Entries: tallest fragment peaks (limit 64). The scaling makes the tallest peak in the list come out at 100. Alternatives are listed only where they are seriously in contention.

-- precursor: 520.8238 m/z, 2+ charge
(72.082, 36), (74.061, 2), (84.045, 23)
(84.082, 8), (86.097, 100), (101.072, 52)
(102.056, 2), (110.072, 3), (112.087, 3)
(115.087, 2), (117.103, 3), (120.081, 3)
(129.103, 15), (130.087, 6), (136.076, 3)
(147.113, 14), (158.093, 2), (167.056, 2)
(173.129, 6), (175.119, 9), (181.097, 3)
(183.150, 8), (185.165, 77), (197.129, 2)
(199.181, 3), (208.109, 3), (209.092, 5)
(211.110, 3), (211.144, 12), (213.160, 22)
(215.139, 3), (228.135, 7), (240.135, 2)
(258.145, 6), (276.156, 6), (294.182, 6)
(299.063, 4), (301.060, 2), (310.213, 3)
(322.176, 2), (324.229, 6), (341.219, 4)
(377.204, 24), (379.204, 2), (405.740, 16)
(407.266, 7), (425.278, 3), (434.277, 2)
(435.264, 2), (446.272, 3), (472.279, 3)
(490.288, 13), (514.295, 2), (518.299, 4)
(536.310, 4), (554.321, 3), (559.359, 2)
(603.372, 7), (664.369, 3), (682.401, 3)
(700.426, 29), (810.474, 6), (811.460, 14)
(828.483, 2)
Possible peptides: {"LVQPLLTEK": "99%"}
Modified residues: none
Calculated monoisotopic mass: 1039.6277 Da
Precursor mass error: +5.1 ppm
Matched intensity: 84%
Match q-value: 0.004
Observed mass: 1039.633 Da
Termini: one end was not made by the enzyme
Stretches of unproven order: L1-V2
Peaks accounted for:
72.082,imm. V
74.061,imm. T
84.045,imm. E-H2O
84.082,imm. K-NH3
86.097,imm. L/I
101.072,imm. Q
102.056,imm. E
129.103,y1-H2O
130.087,y1-NH3
147.113,y1
183.150,internal PL-CO
185.165,a2
197.129,internal LT-H2O
211.144,internal PL
213.160,b2
215.139,internal LT
228.135,internal VQ
258.145,y2-H2O
276.156,y2
324.229,internal PLL
341.219,b3
377.204,y3
405.740,y7-H2O++
425.278,internal PLLT
472.279,y4-H2O
490.288,y4
554.321,internal PLLTE
603.372,y5
700.426,y6
810.474,y7-H2O
811.460,y7-NH3
828.483,y7

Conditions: Sample: Nitrospira moscoviensis. Experimental condition: strain: M-1; genome: NZ_CP011801.1; material: cells; medium: NOB mineral salts medium with nitrite; setting: membrane bioreactor, steady state; extract: membrane protein fraction (DDM solubilised). Protein cleavage by trypsin. Run on Q Exactive.